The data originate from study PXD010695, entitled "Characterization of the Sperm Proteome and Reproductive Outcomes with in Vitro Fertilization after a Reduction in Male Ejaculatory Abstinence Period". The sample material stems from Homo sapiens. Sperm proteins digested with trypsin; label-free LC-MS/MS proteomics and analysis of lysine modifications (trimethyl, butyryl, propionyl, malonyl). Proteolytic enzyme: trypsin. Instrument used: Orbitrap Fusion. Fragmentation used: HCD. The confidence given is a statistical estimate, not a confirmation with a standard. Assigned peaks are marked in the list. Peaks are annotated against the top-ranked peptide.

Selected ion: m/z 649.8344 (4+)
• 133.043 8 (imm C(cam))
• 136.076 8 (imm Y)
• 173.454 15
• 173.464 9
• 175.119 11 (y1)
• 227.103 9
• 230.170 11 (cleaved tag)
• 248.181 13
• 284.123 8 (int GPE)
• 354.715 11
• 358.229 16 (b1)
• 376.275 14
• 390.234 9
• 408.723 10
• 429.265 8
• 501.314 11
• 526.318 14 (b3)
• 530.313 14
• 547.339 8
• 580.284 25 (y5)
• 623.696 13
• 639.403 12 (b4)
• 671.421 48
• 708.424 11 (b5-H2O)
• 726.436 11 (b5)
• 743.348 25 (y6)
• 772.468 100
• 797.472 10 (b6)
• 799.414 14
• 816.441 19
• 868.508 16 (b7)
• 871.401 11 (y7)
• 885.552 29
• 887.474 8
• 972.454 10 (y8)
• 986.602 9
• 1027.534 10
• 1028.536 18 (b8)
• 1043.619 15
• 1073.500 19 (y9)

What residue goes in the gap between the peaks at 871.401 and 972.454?
The spacing of 101.053 matches threonine (T), whose residue mass is 101.048.

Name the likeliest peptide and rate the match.
(+229.16)-QPALSAAC(+57.02)LGPEVTTQYGGQYR 99%